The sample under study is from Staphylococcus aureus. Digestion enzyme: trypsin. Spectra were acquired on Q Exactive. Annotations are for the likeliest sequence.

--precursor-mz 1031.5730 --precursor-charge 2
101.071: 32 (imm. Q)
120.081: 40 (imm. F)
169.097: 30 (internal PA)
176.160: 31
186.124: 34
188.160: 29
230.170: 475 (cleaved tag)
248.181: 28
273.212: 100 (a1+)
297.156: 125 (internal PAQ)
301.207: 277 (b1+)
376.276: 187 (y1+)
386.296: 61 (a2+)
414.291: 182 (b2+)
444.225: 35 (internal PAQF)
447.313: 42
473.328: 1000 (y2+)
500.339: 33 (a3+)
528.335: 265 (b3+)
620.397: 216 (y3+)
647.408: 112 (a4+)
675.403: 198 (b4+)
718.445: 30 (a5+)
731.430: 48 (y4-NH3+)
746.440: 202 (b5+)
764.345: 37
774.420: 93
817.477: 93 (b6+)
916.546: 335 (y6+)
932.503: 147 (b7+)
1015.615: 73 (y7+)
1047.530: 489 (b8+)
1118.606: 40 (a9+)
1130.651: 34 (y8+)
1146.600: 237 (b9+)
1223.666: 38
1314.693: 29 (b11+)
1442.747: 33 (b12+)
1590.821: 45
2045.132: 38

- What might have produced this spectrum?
    [TMT6plex]-ALNFAADDVPAQFPK[TMT6plex] | 99%

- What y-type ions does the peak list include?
  y1, y2, y3, y6, y7 and y8.

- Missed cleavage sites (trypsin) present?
  No.